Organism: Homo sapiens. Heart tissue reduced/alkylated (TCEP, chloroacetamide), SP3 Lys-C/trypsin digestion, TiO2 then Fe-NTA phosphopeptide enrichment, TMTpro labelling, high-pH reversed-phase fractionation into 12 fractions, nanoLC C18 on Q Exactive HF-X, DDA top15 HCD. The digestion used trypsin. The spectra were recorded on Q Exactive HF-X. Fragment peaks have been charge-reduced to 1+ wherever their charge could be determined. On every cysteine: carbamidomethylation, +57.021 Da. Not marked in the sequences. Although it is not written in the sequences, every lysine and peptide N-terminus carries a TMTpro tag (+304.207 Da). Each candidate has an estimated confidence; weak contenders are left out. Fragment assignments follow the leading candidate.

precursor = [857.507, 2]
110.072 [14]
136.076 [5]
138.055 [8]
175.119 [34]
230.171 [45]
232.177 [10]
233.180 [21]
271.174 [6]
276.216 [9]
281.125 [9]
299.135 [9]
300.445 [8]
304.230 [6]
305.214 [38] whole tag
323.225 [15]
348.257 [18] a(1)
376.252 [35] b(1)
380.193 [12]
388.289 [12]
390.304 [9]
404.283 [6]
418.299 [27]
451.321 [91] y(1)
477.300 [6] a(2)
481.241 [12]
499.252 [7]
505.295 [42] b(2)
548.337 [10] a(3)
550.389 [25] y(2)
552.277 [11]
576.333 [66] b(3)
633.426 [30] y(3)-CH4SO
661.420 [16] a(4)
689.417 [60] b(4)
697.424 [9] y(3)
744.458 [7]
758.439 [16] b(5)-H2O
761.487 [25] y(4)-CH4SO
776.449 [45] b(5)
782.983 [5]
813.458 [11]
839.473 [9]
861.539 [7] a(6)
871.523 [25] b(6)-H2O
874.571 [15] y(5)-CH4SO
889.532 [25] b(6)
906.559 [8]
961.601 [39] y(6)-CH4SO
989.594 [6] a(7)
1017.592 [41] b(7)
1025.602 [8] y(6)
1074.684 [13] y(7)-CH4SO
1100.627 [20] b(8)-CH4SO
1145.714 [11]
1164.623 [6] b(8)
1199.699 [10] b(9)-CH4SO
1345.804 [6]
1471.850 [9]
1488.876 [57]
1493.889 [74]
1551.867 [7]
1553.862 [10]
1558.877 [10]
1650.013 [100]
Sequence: AEAISLQM[Oxidation]VK, confident
Modifications: oxidation on M8; Bonds covered: 9 of 9; From protein: TBC1 domain family member 15 (TBC1D15, Q8TC07); Position in protein: 607-616; Taxon: Homo sapiens; Observed mass: 1712.999 Da